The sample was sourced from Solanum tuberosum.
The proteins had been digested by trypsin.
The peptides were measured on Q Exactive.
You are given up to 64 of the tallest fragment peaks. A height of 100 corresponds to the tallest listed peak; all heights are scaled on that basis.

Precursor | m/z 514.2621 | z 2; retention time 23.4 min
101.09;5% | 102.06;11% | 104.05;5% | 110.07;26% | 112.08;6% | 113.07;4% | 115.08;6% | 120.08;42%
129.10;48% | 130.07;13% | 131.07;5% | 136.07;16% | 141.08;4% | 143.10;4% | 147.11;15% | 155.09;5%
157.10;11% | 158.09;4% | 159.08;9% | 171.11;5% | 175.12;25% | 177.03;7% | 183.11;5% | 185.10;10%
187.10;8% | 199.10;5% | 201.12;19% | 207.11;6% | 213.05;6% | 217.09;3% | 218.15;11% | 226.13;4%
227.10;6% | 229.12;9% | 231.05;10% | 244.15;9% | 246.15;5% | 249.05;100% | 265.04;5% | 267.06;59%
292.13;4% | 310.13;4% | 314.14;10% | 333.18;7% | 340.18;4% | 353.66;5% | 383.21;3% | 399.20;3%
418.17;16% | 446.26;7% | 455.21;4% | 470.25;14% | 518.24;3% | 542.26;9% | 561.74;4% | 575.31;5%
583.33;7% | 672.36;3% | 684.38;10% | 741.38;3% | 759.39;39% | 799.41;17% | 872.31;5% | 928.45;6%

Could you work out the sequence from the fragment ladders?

With m/z 514.2621 and charge 2+, the precursor has a neutral mass of 1026.510 Da.

y ladder, starting at 19.018 for water plus a proton, read from the C-terminus:
y1 175.12: +156.10 = R
y3 383.21: +208.09 = a gap that may be A + H (this step gives no order)
y4 470.25: +87.04 = S
y5 583.33: +113.08 = L/I
y6 684.38: +101.05 = T
y7 799.41: +115.03 = D
y8 928.45: +129.04 = E
Interval from the last y ion to the full peptide (MH+): 99.07 = V

Putting the steps together: VEDTLS<gap 208.09>R. This is not a full sequence. L = Leu or Ile.

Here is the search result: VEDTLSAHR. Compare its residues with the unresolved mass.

208.09 Da is AH, whose residues add up to 208.096.
Total: 1026.509 Da calculated, 1026.510 Da from the precursor.

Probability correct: 0.99
Annotation:
110.07: immonium H
158.09: y1-NH3
175.12: y1
201.12: a2
229.12: b2
383.21: y3
470.25: y4
583.33: y5
684.38: y6
799.41: y7
928.45: y8